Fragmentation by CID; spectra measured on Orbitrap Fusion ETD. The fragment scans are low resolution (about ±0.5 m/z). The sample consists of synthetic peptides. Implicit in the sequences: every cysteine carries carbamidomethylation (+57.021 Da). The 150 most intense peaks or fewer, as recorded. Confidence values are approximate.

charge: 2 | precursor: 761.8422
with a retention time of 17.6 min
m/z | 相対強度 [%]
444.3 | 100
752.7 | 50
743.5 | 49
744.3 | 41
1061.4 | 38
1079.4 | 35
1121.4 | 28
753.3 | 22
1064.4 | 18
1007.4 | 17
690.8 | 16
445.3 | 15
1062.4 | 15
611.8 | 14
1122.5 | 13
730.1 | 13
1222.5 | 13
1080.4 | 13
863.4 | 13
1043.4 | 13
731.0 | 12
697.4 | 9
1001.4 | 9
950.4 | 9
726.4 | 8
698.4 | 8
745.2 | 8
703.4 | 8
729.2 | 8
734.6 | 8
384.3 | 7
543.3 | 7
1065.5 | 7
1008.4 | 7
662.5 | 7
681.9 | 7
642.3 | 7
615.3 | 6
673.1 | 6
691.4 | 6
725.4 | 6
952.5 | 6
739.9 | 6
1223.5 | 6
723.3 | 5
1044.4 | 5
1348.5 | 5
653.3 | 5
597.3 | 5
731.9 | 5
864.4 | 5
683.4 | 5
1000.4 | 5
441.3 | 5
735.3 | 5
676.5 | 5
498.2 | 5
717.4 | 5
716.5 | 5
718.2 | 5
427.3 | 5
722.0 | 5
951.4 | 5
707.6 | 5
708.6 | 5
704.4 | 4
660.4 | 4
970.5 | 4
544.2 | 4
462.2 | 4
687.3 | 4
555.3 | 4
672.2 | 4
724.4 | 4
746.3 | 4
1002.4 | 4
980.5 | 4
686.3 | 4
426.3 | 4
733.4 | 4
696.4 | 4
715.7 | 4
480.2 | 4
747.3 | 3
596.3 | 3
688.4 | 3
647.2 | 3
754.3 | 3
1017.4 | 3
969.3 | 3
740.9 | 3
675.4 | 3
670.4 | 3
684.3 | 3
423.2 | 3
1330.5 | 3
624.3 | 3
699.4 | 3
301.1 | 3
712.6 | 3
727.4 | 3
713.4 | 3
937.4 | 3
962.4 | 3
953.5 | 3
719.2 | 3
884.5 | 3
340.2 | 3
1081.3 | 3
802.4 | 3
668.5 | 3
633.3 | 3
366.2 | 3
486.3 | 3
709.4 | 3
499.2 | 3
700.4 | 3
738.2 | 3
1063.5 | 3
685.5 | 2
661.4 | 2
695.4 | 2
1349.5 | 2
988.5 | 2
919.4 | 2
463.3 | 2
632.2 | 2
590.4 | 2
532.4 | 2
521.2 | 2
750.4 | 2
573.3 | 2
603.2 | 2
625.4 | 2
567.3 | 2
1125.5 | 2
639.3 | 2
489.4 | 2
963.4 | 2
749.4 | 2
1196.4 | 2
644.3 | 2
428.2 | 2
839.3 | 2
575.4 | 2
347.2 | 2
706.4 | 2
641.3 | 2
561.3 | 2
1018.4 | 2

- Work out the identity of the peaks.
  347.2 [y3] | 444.3 [y4] | 543.3 [y5] | 703.4 [y6] | 863.4 [y7] | 950.4 [y8] | 1007.4 [y9] | 1064.4 [y10] | 1121.4 [y11] | 1222.5 [y12] | 611.8 [y12++] | 690.8 [y14++] | 726.4 [y15++] | 301.1 [b4] | 573.3 [b8] | 1079.4 [b12] | 1348.5 [b15] | 686.3 [y6-NH3] | 441.3 [b6-H2O] | 498.2 [b7-H2O] | 642.3 [b9-H2O] | 1061.4 [b12-H2O] | 1330.5 [b15-H2O] | 752.7 [precursor-H2O++] | 445.3 [y4 isotope] | 704.4 [y6 isotope] | 864.4 [y7 isotope] | 951.4 [y8 isotope] | 1008.4 [y9 isotope] | 1062.4 [b12-H2O isotope] | 1065.5 [y10 isotope] | 1080.4 [b12 isotope] | 1122.5 [y11 isotope] | 1223.5 [y12 isotope] | 1349.5 [b15 isotope]

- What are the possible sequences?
  1. AAGTTGGGSCCVPTAR	near certain

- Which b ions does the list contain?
  b4, b8, b12 and b15.

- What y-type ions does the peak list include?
  y3, y4, y5, y6, y7, y8, y9, y10, y11, y12, y14 and y15.

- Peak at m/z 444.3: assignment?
  m/z 444.3 is labelled y4, which refers to the last 4 residues (PTAR), charge 1+.